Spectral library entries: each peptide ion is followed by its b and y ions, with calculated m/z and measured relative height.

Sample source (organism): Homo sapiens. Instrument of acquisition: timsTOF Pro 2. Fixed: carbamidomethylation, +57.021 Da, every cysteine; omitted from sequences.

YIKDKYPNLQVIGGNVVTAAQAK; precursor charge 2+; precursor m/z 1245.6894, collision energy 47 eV
1263.673 / 10 [b10]
1227.706 / 51 [y13]
811.435 / 9 [b6]
688.399 / 85 [y7]
488.283 / 100 [y5]
417.246 / 97 [y4]

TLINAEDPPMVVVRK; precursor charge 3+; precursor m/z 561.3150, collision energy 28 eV
1240.672 / 10 [y11]
1169.635 / 33 [y10]
1040.592 / 27 [y9]
925.565 / 42 [y8]
854.425 / 21 [b8]
828.512 / 48 [y7]
790.945 / 18 [y14²⁺]
757.373 / 64 [b7]
734.403 / 100 [y13²⁺]
731.460 / 25 [y6]
677.861 / 65 [y12²⁺]
642.346 / 21 [b6]
620.840 / 41 [y11²⁺]
600.419 / 37 [y5]
585.321 / 44 [y10²⁺]
520.800 / 55 [y9²⁺]
513.303 / 37 [b5]
501.351 / 32 [y4]
463.286 / 64 [y8²⁺]
402.282 / 33 [y3]
328.223 / 42 [b3]
300.713 / 44 [y5²⁺]
215.139 / 35 [b2]

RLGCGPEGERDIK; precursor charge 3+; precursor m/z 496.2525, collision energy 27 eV
1000.506 / 24 [y9]
943.484 / 17 [y8]
846.432 / 14 [y7]
827.383 / 13 [b8]
770.361 / 18 [b7]
717.389 / 17 [y6]
670.822 / 32 [b12²⁺]
660.367 / 15 [y5]
614.280 / 100 [b11²⁺]
609.283 / 29 [y11²⁺]
544.266 / 14 [b5]
487.245 / 31 [b4]
359.198 / 21 [y6²⁺]
330.687 / 2 [y5²⁺]
327.214 / 22 [b3]
270.192 / 16 [b2]
260.197 / 28 [y2]

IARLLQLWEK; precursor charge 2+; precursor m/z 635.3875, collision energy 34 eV
1123.662 / 53 [b9]
994.620 / 57 [b8]
929.545 / 32 [y7]
808.540 / 92 [b7]
703.377 / 34 [y5]
695.456 / 30 [b6]
575.319 / 46 [y4]
462.235 / 68 [y3]
454.314 / 100 [b4]
341.230 / 64 [b3]
276.155 / 35 [y2]

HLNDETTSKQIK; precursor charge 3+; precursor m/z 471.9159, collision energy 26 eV
1163.590 / 29 [y10]
1049.547 / 16 [y9]
1026.485 / 16 [b9]
934.520 / 43 [y8]
898.390 / 17 [b8]
805.478 / 31 [y7]
710.310 / 36 [b6]
704.430 / 100 [y6]
634.318 / 34 [b11²⁺]
609.263 / 49 [b5]
603.382 / 54 [y5]
582.299 / 34 [y10²⁺]
577.775 / 63 [b10²⁺]
525.277 / 48 [y9²⁺]
516.350 / 35 [y4]
480.220 / 39 [b4]
403.243 / 57 [y7²⁺]
388.255 / 33 [y3]
355.659 / 59 [b6²⁺]
352.719 / 45 [y6²⁺]
260.197 / 57 [y2]
251.150 / 36 [b2]

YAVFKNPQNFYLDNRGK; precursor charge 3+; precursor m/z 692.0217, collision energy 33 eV
1351.675 / 10 [y11]
1209.605 / 14 [b10]
1126.564 / 30 [y9]
1062.537 / 23 [b9]
1012.521 / 12 [y8]
964.476 / 40 [b16²⁺]
955.997 / 36 [y16²⁺]
948.494 / 7 [b8]
935.965 / 29 [b15²⁺]
920.479 / 35 [y15²⁺]
870.944 / 28 [y14²⁺]
865.453 / 38 [y7]
797.410 / 35 [y13²⁺]
733.363 / 40 [y12²⁺]
723.382 / 35 [b6]
702.389 / 100 [y6]
686.838 / 38 [b11²⁺]
676.341 / 35 [y11²⁺]
627.815 / 42 [y10²⁺]
609.340 / 6 [b5]
605.306 / 31 [b10²⁺]
589.305 / 52 [y5]
563.786 / 39 [y9²⁺]
531.772 / 50 [b9²⁺]
506.764 / 41 [y8²⁺]
481.245 / 34 [b4]
474.751 / 23 [b8²⁺]
474.278 / 36 [y4]
433.230 / 39 [y7²⁺]
334.176 / 62 [b3]
235.108 / 44 [b2]

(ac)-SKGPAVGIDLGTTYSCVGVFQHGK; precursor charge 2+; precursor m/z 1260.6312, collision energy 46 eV
980.541 / 24 [b10]
867.457 / 59 [b9]
772.410 / 100 [y7]
752.430 / 72 [b8]
582.325 / 45 [b6]
341.193 / 58 [y3]

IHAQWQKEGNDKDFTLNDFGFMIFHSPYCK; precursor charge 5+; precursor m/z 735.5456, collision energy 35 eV
1386.633 / 35 [y11]
1307.613 / 23 [b11]
1246.585 / 51 [b21²⁺]
1182.543 / 5 [y9]
1173.051 / 46 [b20²⁺]
1120.003 / 25 [y18²⁺]
1071.006 / 70 [b18²⁺]
1062.490 / 52 [y17²⁺]
1051.503 / 42 [y8]
956.471 / 50 [b16²⁺]
938.431 / 40 [y15²⁺]
938.419 / 50 [y7]
899.929 / 53 [b15²⁺]
892.479 / 48 [b7]
881.889 / 77 [y14²⁺]
849.405 / 55 [b14²⁺]
824.868 / 67 [y13²⁺]
791.350 / 23 [y6]
775.871 / 45 [b13²⁺]
767.354 / 39 [y12²⁺]
764.384 / 29 [b6]
693.820 / 54 [y11²⁺]
665.310 / 18 [y10²⁺]
654.310 / 55 [b11²⁺]
654.292 / 97 [y5]
636.325 / 22 [b5]
591.775 / 51 [y9²⁺]
567.260 / 24 [y4]
526.255 / 49 [y8²⁺]
511.264 / 100 [b8²⁺]
470.207 / 64 [y3]
469.713 / 48 [y7²⁺]
446.743 / 49 [b7²⁺]
322.187 / 41 [b3]
251.150 / 81 [b2]

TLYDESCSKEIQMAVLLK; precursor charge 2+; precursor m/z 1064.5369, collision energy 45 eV
1259.739 / 30 [y11]
1213.504 / 26 [b10]
1172.707 / 51 [y10]
1044.612 / 74 [y9]
915.570 / 48 [y8]
709.304 / 58 [b6]
622.272 / 58 [b5]
373.281 / 100 [y3]
260.197 / 58 [y2]

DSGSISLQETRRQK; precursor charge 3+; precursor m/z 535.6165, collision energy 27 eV
701.892 / 100 [y12²⁺]
673.381 / 65 [y11²⁺]
629.865 / 74 [y10²⁺]
573.323 / 82 [y9²⁺]
529.807 / 95 [y8²⁺]
473.265 / 66 [y7²⁺]
347.120 / 84 [b4]

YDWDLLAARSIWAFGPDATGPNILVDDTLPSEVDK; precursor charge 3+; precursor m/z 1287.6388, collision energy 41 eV
1654.853 / 21 [y15]
1594.290 / 76 [b29²⁺]
1372.198 / 71 [b25²⁺]
1330.674 / 6 [y12]
1322.663 / 14 [b24²⁺]
1304.663 / 39 [b11]
1266.121 / 50 [b23²⁺]
1217.590 / 59 [y11]
1209.579 / 77 [b22²⁺]
1186.087 / 53 [y23²⁺]
1152.558 / 63 [b21²⁺]
1150.568 / 44 [y22²⁺]
1118.521 / 41 [y10]
1104.547 / 31 [b9]
1077.034 / 68 [y21²⁺]
1075.521 / 73 [b19²⁺]
1048.523 / 85 [y20²⁺]
1003.494 / 51 [y9]
906.965 / 65 [y17²⁺]
856.441 / 52 [y16²⁺]
854.928 / 73 [b14²⁺]
827.930 / 25 [y15²⁺]
787.420 / 58 [y7]
674.336 / 100 [y6]
580.204 / 72 [b4]

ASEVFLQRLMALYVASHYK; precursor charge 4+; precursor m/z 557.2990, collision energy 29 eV
1359.745 / 44 [b12]
1182.598 / 34 [y10]
1175.624 / 34 [b10]
1051.557 / 32 [y9]
980.520 / 6 [y8]
867.436 / 9 [y7]
811.442 / 72 [b14²⁺]
790.424 / 88 [y13²⁺]
704.373 / 45 [y6]
680.376 / 76 [b12²⁺]
605.304 / 6 [y5]
588.316 / 86 [b10²⁺]
534.267 / 84 [y4]
534.256 / 91 [b5]
526.282 / 74 [y9²⁺]
447.235 / 79 [y3]
434.222 / 100 [y7²⁺]

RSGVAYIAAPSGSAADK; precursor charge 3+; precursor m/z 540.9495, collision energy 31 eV
987.511 / 13 [y11]
889.489 / 15 [b9]
874.427 / 25 [y10]
818.452 / 8 [b8]
803.389 / 16 [y9]
747.415 / 38 [b7]
732.352 / 63 [y8]
635.299 / 25 [y7]
634.331 / 100 [b6]
548.267 / 14 [y6]
491.246 / 7 [y5]
471.267 / 38 [b5]
409.730 / 14 [b8²⁺]
404.214 / 23 [y4]
402.198 / 20 [y9²⁺]
400.230 / 14 [b4]
374.211 / 14 [b7²⁺]
366.680 / 26 [y8²⁺]
333.177 / 10 [y3]

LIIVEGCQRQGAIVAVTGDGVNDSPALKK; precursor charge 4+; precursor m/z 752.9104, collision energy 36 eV
1471.775 / 10 [y15]
1400.738 / 25 [y14]
1325.699 / 4 [b12]
1301.670 / 41 [y13]
1285.653 / 39 [y25²⁺]
1200.622 / 63 [y12]
1192.621 / 71 [y23²⁺]
1143.600 / 28 [y11]
1028.573 / 5 [y10]
991.030 / 55 [b19²⁺]
971.552 / 45 [y9]
970.526 / 38 [y20²⁺]
877.986 / 29 [y18²⁺]
872.484 / 42 [y8]
804.948 / 69 [b15²⁺]
785.925 / 100 [y16²⁺]
769.430 / 60 [b14²⁺]
758.441 / 53 [y7]
736.391 / 56 [y15²⁺]
719.895 / 40 [b13²⁺]
700.873 / 56 [y14²⁺]
663.353 / 36 [b12²⁺]
651.338 / 86 [y13²⁺]
643.414 / 50 [y6]
625.392 / 31 [b6]
600.815 / 62 [y12²⁺]
572.304 / 28 [y11²⁺]
556.382 / 73 [y5]
535.295 / 13 [b9²⁺]
514.790 / 49 [y10²⁺]
439.328 / 42 [b4]
388.292 / 40 [y3]
340.259 / 65 [b3]
227.175 / 71 [b2]